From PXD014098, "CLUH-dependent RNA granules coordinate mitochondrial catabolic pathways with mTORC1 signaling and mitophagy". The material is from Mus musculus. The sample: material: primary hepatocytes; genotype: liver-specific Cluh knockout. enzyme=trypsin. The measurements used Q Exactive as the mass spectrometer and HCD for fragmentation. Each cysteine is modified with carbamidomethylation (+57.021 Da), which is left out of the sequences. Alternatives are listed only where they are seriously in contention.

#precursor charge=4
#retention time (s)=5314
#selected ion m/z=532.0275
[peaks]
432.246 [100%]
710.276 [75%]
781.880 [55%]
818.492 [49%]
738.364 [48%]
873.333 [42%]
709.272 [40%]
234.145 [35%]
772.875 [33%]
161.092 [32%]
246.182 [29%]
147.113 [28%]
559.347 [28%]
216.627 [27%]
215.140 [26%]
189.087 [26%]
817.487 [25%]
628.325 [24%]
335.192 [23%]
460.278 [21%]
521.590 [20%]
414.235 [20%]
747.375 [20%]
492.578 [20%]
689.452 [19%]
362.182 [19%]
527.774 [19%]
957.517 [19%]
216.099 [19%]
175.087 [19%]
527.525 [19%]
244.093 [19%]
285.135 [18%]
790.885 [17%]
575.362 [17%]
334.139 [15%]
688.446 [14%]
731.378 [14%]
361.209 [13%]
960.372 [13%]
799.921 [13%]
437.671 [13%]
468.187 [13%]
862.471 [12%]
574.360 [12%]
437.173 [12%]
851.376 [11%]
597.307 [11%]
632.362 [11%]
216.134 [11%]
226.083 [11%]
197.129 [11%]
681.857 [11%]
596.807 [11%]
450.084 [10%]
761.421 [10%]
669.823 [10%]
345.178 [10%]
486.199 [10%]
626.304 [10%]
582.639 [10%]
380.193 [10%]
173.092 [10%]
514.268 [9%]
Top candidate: EIHFHVQRYPADSLPTSK, 99%
Calculated monoisotopic mass: 2124.0752 Da
Precursor mass error: +2.7 ppm
Intensity explained: 45%
Bonds covered: 10 of 17
Taxon: Mus musculus
Neutral mass: 2124.081 Da
Stretches of unproven order: E1-I2, H5-V6, Q7-D12
Fragment assignments:
y(1)	147.113
internal TS-CO	161.092
internal TS	189.087
a(2)	215.140
y(2)-H2O	216.134
y(4)++	216.627
y(2)	234.145
internal HF	285.135
y(3)	335.192
b(3)-H2O	362.182
b(3)	380.193
y(4)-H2O	414.235
y(4)	432.246
p-H2O++++	527.525
p-NH3++++	527.774
y(15)+++	582.639
b(9)-H2O++	596.807
b(9)-H2O++ iso1	597.307
y(16)+++	628.325
y(6)	632.362
y(12)++	681.857
b(12)-H2O++	738.364
b(13)-H2O++	781.880
b(13)++	790.885
y(14)++	799.921